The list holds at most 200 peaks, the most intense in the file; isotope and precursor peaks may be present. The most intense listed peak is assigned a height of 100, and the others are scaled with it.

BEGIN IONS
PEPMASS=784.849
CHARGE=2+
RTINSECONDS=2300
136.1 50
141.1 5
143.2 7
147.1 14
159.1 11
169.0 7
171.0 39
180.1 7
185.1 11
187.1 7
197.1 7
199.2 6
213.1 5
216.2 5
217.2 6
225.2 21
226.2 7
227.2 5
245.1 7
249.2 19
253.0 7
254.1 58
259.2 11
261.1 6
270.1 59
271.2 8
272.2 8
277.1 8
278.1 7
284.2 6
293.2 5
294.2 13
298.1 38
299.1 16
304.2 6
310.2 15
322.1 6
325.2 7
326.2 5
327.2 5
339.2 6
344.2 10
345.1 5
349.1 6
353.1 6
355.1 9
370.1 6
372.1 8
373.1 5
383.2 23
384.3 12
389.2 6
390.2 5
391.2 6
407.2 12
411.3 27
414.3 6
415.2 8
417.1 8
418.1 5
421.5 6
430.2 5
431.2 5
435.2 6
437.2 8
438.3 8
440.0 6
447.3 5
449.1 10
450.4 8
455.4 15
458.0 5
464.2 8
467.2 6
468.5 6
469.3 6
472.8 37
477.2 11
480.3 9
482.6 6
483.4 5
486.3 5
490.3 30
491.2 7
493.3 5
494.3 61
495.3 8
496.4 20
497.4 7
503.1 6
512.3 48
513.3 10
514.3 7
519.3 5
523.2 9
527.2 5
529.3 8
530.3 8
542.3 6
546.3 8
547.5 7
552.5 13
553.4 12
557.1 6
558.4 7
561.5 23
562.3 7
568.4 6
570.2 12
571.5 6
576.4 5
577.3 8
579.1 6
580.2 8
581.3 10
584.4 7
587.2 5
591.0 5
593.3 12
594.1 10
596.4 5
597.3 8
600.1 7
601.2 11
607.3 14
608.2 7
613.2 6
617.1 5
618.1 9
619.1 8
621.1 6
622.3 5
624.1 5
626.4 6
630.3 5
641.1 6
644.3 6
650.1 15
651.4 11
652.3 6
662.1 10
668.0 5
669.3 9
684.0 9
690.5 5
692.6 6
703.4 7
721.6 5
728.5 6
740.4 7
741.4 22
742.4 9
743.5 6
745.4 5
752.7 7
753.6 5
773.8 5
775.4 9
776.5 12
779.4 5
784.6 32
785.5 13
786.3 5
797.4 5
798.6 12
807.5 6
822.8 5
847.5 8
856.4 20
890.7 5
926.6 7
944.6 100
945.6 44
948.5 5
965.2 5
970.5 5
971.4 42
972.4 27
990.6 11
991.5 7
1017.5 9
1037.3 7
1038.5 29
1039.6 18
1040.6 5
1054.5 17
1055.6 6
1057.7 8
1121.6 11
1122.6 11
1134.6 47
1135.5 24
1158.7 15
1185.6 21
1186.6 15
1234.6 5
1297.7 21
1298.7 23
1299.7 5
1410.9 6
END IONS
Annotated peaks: 254.1 b3-H2O, 136.1 imm(Y), 1134.6 y9, 971.4 y8, 1135.5 y9 isotope, 741.4 y6, 1297.7 y10, 496.4 y3, 856.4 y7, 310.2 y2, 147.1 y1, 407.2 a4, 570.2 a5, 742.4 y6 isotope, 417.1 b4-H2O, 597.3 y4, 497.4 y3 isotope, 435.2 b4, 141.1 b2-H2O, 293.2 y2-NH3
Candidates, best first:
1. GTLYYDDGSTWYK - confident
Modified residues: none
Chemical formula: C73H97N15O24
Calculated mass: 1567.6831 Da
Share of listed intensity explained: 18%
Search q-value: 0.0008
Protein match: Major tropism determinant N-terminal domain-containing protein (Ccel_1095, B8HZV4)
Organism: Ruminiclostridium cellulolyticum
Order not shown by the fragments: G1-L3, G8-S9

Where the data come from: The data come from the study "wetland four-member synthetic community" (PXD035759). Sample details: organism: Ruminiclostridium cellulolyticum + Desulfovibrio vulgaris + Methanospirillum hungatei + Methanosaeta concilii; strain: H10 + Hildenborough + JF-1 + GP6; material: cells (quad-culture cell pellet); medium: modified VM medium with 10 g/L cellulose. Protease used: trypsin. Instrument: LTQ Orbitrap Elite, HCD. MS2 resolution: low (0.5 m/z tolerance).